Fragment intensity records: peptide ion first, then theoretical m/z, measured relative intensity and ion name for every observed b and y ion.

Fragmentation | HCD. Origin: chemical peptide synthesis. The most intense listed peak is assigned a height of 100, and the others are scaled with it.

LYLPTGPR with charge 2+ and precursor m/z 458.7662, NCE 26
175.119 1 y1+
215.624 1 y4++
264.150 18 y5++
272.172 1 y2+
277.155 62 b2+
320.692 11 y6++
329.193 2 y3+
390.239 5 b3+
430.241 5 y4+
487.292 1 b4+
527.294 100 y5+
640.378 44 y6+
803.441 9 y7+

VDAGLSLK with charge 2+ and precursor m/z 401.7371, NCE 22
215.103 52 b2+
260.197 2 y2+
286.140 5 b3+
294.689 1 y6++
343.161 1 b4+
347.229 7 y3+
352.203 1 y7++
456.245 1 b5+
460.313 4 y4+
517.334 21 y5+
543.277 1 b6+
588.372 100 y6+
703.398 99 y7+

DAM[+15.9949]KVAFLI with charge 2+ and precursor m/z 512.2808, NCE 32
132.102 92 y1+
187.071 12 b2+
245.186 47 y2+
316.657 3 b6++
334.107 18 b3+
390.191 6 b7++
462.202 10 b4+
561.270 25 b5+
632.307 56 b6+
690.455 10 y6+
779.376 100 b7+
837.490 6 y7+
892.460 24 b8+

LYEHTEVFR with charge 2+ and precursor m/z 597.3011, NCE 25
175.119 11 y1+
277.155 35 b2+
322.187 10 y2+
394.706 66 y6++
406.197 10 b3+
421.256 13 y3+
459.227 77 y7++
540.759 100 y8++
543.256 18 b4+
550.298 20 y4+
644.304 9 b5+
651.346 59 y5+
773.346 6 b6+
788.405 55 y6+
872.415 6 b7+
917.448 70 y7+
1019.483 5 b8+
1080.511 7 y8+

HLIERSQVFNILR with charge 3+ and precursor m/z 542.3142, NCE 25
175.119 5 y1+
251.150 29 b2+
288.203 1 y2+
325.193 1 b5++
364.234 2 b3+
432.738 2 b7++
482.272 4 b8++
515.330 3 y4+
555.806 1 b9++
566.833 2 y9++
612.828 4 b10++
631.354 11 y10++
662.398 4 y5+
669.370 6 b11++
687.896 100 y11++
725.912 2 b12++
744.438 53 y12++

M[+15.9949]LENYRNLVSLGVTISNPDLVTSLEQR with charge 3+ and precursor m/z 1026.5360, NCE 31
175.119 21 y1+
261.127 8 b2+
303.178 15 y2+
432.220 7 y3+
469.213 5 b7++
525.755 18 b8++
575.290 22 b9++
579.312 8 y10++
618.806 16 b10++
632.336 17 y5+
675.348 7 b11++
703.858 34 b12++
733.384 36 y6+
753.393 7 b13++
803.917 7 b14++
832.452 22 y7+
945.536 27 y8+
1050.504 10 b8+
1060.563 8 y9+
1149.572 33 b9+
1157.616 100 y10+
1236.604 15 b10+
1271.659 30 y11+
1349.688 16 b11+
1358.691 56 y12+
1406.710 16 b12+
1471.775 12 y13+
1505.778 14 b13+
1572.823 17 y14+

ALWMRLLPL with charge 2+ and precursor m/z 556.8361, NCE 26
132.102 1 y1+
185.128 6 b2+
229.155 97 y2+
342.239 2 y3+
371.208 1 b3+
386.220 2 b6++
442.762 1 b7++
464.775 7 y7++
491.289 2 b8++
611.424 4 y5+
658.349 3 b5+
742.464 10 y6+
771.433 12 b6+
884.518 100 b7+
928.544 29 y7+

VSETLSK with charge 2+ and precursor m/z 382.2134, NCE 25
147.113 6 y1+
187.108 11 b2+
234.145 12 y2+
332.679 1 y6++
347.229 5 y3+
448.277 10 y4+
577.319 30 y5+
664.351 100 y6+

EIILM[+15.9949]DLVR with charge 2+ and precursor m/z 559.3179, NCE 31
175.119 14 y1+
243.134 49 b2+
274.187 12 y2+
325.171 4 y5++
356.218 12 b3+
381.713 34 y6++
387.271 15 y3+
438.255 11 y7++
469.302 2 b4+
494.797 1 y8++
502.298 49 y4+
649.334 95 y5+
731.364 1 b6+
762.418 100 y6+
875.502 64 y7+

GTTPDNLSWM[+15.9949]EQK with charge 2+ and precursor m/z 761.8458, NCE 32
147.113 17 y1+
159.076 8 b2+
260.124 2 b3+
275.171 19 y2+
404.214 16 y3+
472.204 2 b5+
526.247 1 y8++
551.249 35 y4+
583.761 1 y9++
586.247 1 b6+
632.287 98 y10++
682.811 17 y11++
699.331 2 b7+
733.335 2 y12++
737.329 38 y5+
786.363 1 b8+
824.361 100 y6+
937.445 24 y7+
1051.488 32 y8+
1119.478 1 b10+
1166.515 26 y9+
1263.567 48 y10+
1364.615 2 y11+

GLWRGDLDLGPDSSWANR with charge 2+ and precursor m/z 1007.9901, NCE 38
171.113 2 b2+
175.119 38 y1+
289.162 6 y2+
360.199 9 y3+
513.293 16 b4+
546.278 7 y4+
633.310 3 y5+
685.342 44 b6+
720.342 79 y6+
798.426 3 b7+
835.369 2 y7+
913.453 100 b8+
932.422 11 y8+
989.444 26 y9+
1026.537 12 b9+
1083.558 17 b10+
1102.528 54 y10+
1217.555 11 y11+
1295.638 27 b12+
1330.639 20 y12+
1469.702 2 b14+
1502.687 9 y14+

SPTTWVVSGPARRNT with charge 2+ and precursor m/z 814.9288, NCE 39
185.092 100 b2+
286.140 33 b3+
387.187 63 b4+
390.210 22 y3+
429.731 7 y8++
479.265 8 y9++
528.799 6 y10++
573.267 26 b5+
621.839 15 y11++
672.363 29 y12++
698.378 26 b13++
714.401 5 y6+
722.886 7 y13++
755.400 45 b14++
771.413 37 y14++
771.422 37 y7+
858.436 26 b8+
858.454 26 y8+
957.522 32 y9+
1056.591 28 y10+
1242.670 17 y11+
1343.718 7 y12+

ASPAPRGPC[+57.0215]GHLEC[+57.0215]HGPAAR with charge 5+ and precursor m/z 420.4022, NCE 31
159.076 32 b2+
175.119 20 y1+
207.627 19 y4++
236.137 9 y5++
246.156 8 y2+
304.667 10 y6++
317.193 20 y3+
384.682 18 y7++
414.246 53 y4+
444.216 13 b13+++
449.203 17 y8++
471.267 68 y5+
505.745 22 y9++
591.279 100 y16+++
608.326 16 y6+
614.958 53 y17+++
647.309 8 y18+++
768.357 9 y7+
897.400 15 y8+